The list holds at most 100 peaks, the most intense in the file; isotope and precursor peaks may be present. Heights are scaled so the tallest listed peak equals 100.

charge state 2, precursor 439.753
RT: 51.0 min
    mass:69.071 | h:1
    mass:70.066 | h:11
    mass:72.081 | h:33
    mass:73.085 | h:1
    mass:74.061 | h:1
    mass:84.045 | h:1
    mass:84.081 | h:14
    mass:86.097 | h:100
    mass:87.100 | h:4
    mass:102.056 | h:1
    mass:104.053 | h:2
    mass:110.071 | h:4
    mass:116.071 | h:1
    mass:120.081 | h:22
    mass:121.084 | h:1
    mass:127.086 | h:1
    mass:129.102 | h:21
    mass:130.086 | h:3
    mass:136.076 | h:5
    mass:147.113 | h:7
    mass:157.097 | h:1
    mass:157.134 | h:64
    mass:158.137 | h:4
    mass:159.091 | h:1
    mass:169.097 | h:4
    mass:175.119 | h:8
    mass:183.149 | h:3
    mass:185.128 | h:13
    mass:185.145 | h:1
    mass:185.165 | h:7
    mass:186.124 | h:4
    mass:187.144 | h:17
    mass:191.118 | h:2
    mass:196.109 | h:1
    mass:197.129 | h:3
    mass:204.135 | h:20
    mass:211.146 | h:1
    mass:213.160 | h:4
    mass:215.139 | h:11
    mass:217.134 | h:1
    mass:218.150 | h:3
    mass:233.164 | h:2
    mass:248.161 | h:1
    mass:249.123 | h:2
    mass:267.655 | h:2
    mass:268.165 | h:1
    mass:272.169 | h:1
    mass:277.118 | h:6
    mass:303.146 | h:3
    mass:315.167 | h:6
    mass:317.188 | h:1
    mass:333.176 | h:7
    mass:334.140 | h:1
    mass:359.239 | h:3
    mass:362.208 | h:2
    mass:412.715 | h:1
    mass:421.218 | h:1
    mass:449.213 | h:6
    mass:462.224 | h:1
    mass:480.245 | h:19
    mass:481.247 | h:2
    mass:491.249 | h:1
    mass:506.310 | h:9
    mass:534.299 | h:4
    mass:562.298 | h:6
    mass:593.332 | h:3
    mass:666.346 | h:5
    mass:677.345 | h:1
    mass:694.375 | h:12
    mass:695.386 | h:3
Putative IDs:
#1 AITIFEGK [99%]
Molecular formula: C41H67N9O12; Matched intensity: 72%; Cleavages seen: 6 of 7; Taxon: Dreissena polymorpha; Measured neutral mass: 877.491 Da; Order not shown by the fragments: A1-I2
Ions assigned: 147.113 = y1, 204.135 = y2, 333.176 = y3, 480.245 = y4, 593.332 = y5, 694.375 = y6, 185.128 = b2, 129.102 = y1-18, 130.086 = y1-17, 186.124 = y2-18, 315.167 = y3-18, 677.345 = y6-17, 268.165 = b3-18, 157.134 = a2, 187.144 = internal IT-28, 197.129 = internal IT-18, 215.139 = internal IT, 249.123 = internal FE-28, 277.118 = internal FE, 334.140 = internal FEG, 362.208 = internal TIF, 491.249 = internal TIFE, 74.061 = imm T, 84.045 = imm E-18, 84.081 = imm K-17, 86.097 = imm L/I, 102.056 = imm E, 120.081 = imm F, 87.100 = imm L/I isotope, 121.084 = imm F isotope, 158.137 = a2 isotope, 481.247 = y4 isotope

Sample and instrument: Sample: Dreissena polymorpha. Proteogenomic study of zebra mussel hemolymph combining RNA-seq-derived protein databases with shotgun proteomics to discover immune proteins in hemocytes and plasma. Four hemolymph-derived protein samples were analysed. The digest was prepared with trypsin. The spectra were recorded on Q Exactive.